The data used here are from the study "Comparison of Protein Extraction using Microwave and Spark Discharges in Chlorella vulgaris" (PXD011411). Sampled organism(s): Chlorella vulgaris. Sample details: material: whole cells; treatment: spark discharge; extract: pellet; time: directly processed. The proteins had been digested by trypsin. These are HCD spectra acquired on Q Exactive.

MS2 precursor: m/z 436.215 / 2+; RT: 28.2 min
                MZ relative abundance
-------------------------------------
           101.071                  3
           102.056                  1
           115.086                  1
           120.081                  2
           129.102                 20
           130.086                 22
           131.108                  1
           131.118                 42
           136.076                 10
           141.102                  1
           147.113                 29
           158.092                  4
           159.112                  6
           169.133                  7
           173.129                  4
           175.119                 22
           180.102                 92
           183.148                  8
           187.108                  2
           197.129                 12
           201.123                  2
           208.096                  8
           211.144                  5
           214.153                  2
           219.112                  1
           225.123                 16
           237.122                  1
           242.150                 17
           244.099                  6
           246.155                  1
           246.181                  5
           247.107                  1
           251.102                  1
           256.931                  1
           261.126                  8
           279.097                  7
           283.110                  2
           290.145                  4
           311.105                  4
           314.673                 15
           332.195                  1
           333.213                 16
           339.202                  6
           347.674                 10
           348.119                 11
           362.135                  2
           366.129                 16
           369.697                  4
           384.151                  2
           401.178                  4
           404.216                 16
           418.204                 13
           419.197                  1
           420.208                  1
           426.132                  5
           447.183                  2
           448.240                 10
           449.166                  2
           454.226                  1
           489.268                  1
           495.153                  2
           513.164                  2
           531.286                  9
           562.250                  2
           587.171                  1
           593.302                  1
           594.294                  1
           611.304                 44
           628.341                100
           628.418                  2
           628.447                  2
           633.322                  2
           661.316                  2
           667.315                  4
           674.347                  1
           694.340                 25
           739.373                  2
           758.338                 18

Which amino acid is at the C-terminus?
Lysine, i.e. K.

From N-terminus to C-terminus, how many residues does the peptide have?
Residue count: 7.

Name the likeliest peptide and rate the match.
- LM[+15.9949]YDSVK: confident

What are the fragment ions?
147.113: y1, 246.181: y2, 333.213: y3, 448.240: y4, 611.304: y5, 758.338: y6, 261.126: b2, 129.102: y1-H2O, 130.086: y1-NH3, 694.340: y6-CH4SO, 197.129: b2-CH4SO, 562.250: b5-CH4SO, 661.316: b6-CH4SO, 404.216: p-CH4SO++, 348.119: YDS-H2O internal, 366.129: YDS internal, 426.132: M[+15.9949]YD internal, 513.164: M[+15.9949]YDS internal, 136.076: imm(Y)

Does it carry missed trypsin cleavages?
None present.